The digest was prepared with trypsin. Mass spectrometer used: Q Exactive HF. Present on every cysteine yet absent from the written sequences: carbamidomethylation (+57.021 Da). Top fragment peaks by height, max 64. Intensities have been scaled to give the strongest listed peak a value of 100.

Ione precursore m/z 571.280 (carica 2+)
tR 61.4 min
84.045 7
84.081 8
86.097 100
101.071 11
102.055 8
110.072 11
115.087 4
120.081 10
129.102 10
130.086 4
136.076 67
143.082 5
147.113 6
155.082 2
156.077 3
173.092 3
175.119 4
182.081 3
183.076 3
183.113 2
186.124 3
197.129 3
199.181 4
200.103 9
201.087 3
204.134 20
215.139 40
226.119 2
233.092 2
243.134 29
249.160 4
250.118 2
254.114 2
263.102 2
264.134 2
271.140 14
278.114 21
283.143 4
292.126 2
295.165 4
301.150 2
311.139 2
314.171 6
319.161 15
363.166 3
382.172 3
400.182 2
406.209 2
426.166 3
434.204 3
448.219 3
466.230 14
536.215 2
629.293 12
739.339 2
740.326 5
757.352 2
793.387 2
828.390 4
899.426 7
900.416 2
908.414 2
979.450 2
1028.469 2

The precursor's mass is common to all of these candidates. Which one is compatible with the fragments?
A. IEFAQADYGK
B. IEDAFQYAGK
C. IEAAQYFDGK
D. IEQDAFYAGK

Best fit: C
Looking at matched b and y ions, we get 5 for A, 5 for B, 11 for C and 5 for D.

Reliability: 99%
Fragment assignments: 84.05 E-H2O immonium, 84.08 K-NH3 immonium, 86.10 L/I immonium, 101.07 Q immonium, 102.06 E immonium, 115.09 int AA-CO, 120.08 F immonium, 129.10 y(1)-H2O, 130.09 y(1)-NH3, 136.08 Y immonium, 143.08 int AA, 147.11 y(1), 173.09 int EA-CO, 183.08 int EA-H2O, 186.12 y(2)-H2O, 200.10 int AQ, 201.09 int EA, 204.13 y(2), 215.14 a(2), 243.13 b(2), 263.10 int FD, 271.14 int AAQ, 283.14 int YF-CO, 301.15 y(3)-H2O, 311.14 int YF, 314.17 b(3), 319.16 y(3), 363.17 int AQY, 400.18 int EAAQ, 426.17 int YFD, 434.20 int AAQY, 448.22 y(4)-H2O, 466.23 y(4), 629.29 y(5), 739.34 y(6)-H2O, 740.33 y(6)-NH3, 757.35 y(6), 828.39 y(7), 899.43 y(8), 1028.47 y(9)